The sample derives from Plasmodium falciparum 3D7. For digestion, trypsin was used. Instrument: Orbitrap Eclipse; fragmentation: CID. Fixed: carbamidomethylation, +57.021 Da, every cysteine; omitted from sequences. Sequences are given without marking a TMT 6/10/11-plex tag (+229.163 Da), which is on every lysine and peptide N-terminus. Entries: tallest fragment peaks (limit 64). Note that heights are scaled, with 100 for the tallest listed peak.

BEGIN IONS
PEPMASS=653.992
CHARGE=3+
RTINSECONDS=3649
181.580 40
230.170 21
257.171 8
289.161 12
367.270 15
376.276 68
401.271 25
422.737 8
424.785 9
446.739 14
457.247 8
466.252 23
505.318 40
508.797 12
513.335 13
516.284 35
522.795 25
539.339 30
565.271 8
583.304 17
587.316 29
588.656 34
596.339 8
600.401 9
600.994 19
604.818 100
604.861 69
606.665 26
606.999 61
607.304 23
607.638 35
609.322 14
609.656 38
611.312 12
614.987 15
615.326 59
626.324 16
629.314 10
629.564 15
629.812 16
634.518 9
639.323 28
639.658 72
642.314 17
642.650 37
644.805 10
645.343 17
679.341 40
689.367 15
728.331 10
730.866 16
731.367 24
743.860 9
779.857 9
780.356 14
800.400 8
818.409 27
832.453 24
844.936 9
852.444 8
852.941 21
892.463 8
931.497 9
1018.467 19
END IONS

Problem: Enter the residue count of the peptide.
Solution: It has 12 residues.

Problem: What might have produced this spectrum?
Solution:
- RCALNSIES[Phospho]DEK	99%

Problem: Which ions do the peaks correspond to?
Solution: 230.170 (intact tag), 376.276 (y1), 422.737 (b5^2+), 457.247 (b6-H2O^2+), 466.252 (b6^2+), 505.318 (y2), 522.795 (b7^2+), 587.316 (b8^2+), 679.341 (b10-H3PO4^2+), 689.367 (y4-H3PO4), 728.331 (b10^2+), 743.860 (b11-H3PO4^2+), 818.409 (y5-H3PO4), 931.497 (b6)